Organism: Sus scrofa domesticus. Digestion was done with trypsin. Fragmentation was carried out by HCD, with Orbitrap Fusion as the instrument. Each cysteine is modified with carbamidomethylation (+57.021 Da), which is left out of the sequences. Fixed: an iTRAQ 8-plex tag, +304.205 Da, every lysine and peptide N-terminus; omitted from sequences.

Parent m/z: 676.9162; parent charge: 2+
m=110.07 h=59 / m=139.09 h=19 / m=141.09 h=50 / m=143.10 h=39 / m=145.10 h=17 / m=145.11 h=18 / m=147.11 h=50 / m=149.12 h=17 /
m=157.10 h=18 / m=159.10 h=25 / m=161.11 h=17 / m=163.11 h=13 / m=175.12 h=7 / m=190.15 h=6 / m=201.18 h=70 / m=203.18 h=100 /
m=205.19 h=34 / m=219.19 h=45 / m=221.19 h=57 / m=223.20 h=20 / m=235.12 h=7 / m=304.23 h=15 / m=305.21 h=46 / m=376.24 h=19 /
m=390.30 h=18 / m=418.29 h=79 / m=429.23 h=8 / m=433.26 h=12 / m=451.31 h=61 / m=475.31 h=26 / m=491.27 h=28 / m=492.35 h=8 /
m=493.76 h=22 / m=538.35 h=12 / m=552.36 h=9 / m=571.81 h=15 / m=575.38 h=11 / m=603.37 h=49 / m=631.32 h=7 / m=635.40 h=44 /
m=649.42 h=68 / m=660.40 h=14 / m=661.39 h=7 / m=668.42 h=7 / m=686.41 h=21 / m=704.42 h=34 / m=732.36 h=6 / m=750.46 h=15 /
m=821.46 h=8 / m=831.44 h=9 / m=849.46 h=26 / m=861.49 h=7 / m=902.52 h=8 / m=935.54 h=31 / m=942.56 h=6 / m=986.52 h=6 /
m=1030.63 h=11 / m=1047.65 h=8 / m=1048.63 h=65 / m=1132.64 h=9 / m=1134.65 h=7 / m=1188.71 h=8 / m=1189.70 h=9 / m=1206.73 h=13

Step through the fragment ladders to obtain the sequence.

The precursor, m/z 676.9162 with charge state 2+, has neutral mass 1351.818 Da.

y fragments, read from the C-terminus, starting with one water and one proton (19.018):
y1 451.31: +432.29 = K(+304.21)
y2 552.36: +101.05 = T
y3 649.42: +97.06 = P
y4 750.46: +101.04 = T
y6 935.54: +185.08 = a mass that would fit A + N, or G + Q
Interval from the last y ion to the full peptide (MH+): 417.29 = L/I with the terminal +304.21

b series from the N-terminal end, starting value H+ (1.007):
b1 418.29: +417.28 = L/I with the terminal +304.21
b2 475.31: +57.02 = G
b3 603.37: +128.06 = Q
b4 704.42: +101.05 = T
b6 902.52: +198.10 = a mass that would fit P + T
MH+ - H2O - last b ion: 432.29 = K(+304.21)

LGQTPTK matches; calculated mass 1351.828 Da. Telling L from I takes more than these masses.

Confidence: very strong
Ions assigned: 390.30 -> a1, 418.29 -> b1, 451.31 -> y1, 475.31 -> b2, 552.36 -> y2, 575.38 -> a3, 603.37 -> b3, 649.42 -> y3, 686.41 -> b4-18, 704.42 -> b4, 750.46 -> y4, 861.49 -> y5-17, 902.52 -> b6, 935.54 -> y6